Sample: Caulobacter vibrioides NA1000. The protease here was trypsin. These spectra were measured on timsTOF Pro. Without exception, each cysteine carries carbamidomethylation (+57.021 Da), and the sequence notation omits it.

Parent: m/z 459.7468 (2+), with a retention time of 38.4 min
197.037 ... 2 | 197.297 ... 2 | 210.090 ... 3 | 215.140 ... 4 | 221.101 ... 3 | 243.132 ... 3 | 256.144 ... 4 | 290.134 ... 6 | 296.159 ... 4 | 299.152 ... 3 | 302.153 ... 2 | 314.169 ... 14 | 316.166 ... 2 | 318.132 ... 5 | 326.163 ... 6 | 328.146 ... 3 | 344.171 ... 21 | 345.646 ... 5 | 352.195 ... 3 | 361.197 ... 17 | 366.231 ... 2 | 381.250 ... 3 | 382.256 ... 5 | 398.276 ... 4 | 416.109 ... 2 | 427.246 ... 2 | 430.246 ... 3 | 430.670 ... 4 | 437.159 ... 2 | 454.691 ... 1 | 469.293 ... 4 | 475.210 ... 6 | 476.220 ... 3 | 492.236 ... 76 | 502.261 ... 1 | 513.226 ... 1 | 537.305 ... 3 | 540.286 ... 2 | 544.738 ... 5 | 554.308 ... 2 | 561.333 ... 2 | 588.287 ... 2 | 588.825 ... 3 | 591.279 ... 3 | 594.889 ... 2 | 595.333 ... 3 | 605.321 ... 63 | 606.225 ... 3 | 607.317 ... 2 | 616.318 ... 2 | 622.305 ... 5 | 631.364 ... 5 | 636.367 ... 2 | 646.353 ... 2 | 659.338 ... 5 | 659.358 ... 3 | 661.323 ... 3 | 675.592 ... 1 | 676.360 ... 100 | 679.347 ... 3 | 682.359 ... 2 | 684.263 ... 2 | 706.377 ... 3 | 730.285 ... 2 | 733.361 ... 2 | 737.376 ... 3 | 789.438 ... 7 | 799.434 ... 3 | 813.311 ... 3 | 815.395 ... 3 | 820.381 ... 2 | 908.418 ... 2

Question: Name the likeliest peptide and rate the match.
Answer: EIALMWR - almost certain

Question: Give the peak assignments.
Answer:
y5: 676.360
y3: 492.236
y4: 605.321
y2-NH3: 344.171
y2: 361.197
b3: 314.169
y6: 789.438
y3-NH3: 475.210
y5-NH3: 659.338
b3-H2O: 296.159
a2: 215.140
b2: 243.132
y4-NH3: 588.287
b5-H2O: 540.286
internal-ALM: 316.166

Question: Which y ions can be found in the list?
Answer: y2, y3, y4, y5 and y6.

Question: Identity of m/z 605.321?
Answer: The ion observed at m/z 605.321 is y4. It represents the last 4 residues (LMWR), charge 1+.